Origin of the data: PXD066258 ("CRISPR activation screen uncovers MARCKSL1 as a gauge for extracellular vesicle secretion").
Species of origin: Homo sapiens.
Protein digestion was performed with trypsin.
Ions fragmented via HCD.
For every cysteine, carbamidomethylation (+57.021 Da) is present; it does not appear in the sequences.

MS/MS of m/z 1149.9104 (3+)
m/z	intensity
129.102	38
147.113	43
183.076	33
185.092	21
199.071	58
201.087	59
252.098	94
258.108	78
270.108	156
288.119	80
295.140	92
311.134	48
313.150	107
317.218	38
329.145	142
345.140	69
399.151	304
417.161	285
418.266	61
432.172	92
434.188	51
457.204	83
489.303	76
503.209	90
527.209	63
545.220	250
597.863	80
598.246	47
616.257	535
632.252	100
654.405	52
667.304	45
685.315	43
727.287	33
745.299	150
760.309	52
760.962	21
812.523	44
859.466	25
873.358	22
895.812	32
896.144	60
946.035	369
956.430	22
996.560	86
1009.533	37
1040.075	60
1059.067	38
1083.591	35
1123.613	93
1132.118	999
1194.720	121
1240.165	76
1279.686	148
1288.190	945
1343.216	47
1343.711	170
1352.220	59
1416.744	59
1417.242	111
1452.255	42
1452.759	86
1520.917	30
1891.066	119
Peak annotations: 147.113 -> y1 +K, 317.218 -> y3 +AV, 418.266 -> y4 +T, 489.303 -> y5 +A, 812.523 -> y8 +PLI, 1194.720 -> y11 +PRE, 597.863 -> y11++, 654.405 -> y12++ +L, 1520.917 -> y14 +NV, 760.962 -> y14++, 1891.066 -> y18, 946.035 -> y18++, 996.560 -> y19++ +T, 1040.075 -> y20++ +S, 1083.591 -> y21++ +S, 1132.118 -> y22++ +P, 1288.190 -> y25++ +PSQ, 1352.220 -> y26++ +Q, 1416.744 -> y27++ +E, 1452.255 -> y28++ +A, 201.087 -> b2 +[Acetyl]-AS, 288.119 -> b3 +S, 417.161 -> b4 +E, 545.220 -> b5 +Q, 616.257 -> b6 +A, 745.299 -> b7 +E, 873.358 -> b8 +Q, 129.102 -> y1-H2O, 1123.613 -> y22-NH3++, 1279.686 -> y25-NH3++, 1343.216 -> y26-H2O++, 1343.711 -> y26-NH3++, 183.076 -> b2-H2O, 270.108 -> b3-H2O, 399.151 -> b4-H2O, 527.209 -> b5-H2O, 598.246 -> b6-H2O, 727.287 -> b7-H2O, 185.092 -> PS internal, 258.108 -> EQ internal, 295.140 -> QPS-H2O internal, 311.134 -> EQA-H2O internal, 313.150 -> QPS internal, 329.145 -> EQA internal, 345.140 -> SEQ internal, 432.172 -> SSEQ internal, 457.204 -> QAEQ internal, 1417.242 -> y27++ iso1, 1452.759 -> y28++ iso1
Sequence: [Acetyl]-ASSEQAEQPSQPSSTPGSENVLPREPLIATAVK - 99%
Modifications: acetylation on the N-terminus
Molecular formula: C146H239N41O55
Calculated monoisotopic mass: 3446.7165 Da
Mass error: -2.1 ppm
Matched intensity: 89%
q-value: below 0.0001
Protein's organism: Homo sapiens
Neutral mass: 3446.709 Da
Residues the ladder does not order: A1-S2, P9-Q11, P16-E19, N20-V21, P23-E25, P26-I28, A31-V32